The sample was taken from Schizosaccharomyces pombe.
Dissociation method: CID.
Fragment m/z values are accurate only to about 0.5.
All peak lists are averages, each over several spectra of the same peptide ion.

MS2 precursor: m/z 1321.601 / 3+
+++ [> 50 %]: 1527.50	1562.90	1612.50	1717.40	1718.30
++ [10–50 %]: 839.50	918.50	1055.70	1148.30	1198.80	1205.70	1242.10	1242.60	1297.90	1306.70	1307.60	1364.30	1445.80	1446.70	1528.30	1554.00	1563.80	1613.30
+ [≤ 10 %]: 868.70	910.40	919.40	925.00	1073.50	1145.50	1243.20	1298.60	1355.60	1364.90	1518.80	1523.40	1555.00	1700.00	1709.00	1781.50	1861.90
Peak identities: y8 918.50, y11 +GTE 1205.70, y15++ 868.70, y16++ +I 925.00, y18++ +NF 1055.70, y20++ +GQ 1148.30, y21++ +T 1198.80, y22++ +S 1242.10, y23++ +E 1306.70, y24++ +D 1364.30, y25++ +Y 1445.80, y26++ +Y 1527.50, y27++ +A 1562.90, y28++ +V 1612.50, y30++ +PI 1717.40, y30+++ 1145.50, b8 839.50, b9 +A 910.40, b10 +Y 1073.50, b27++ 1523.40, y23-H2O++ 1297.90, y27-H2O++ 1554.00, y8 isotope 919.40
Peptide matches:
  LEDGDPIVAYYDESTGQNFIETYHGTEPGFVDEVR	0.90
PTMs: none
Calculated monoisotopic mass: 3961.7806 Da
Share of listed intensity explained: 69%
Bond coverage: 15 of 34
From protein: Probable DNA-directed RNA polymerase I subunit RPA2 (rpa2, Q9P7X8)
Location: 838-872
Species: Schizosaccharomyces pombe
Order not fixed by the main ion series: L1-D5, P6-I7, G16-Q17, N18-F19, E21-H24, G25-E27, P28-R35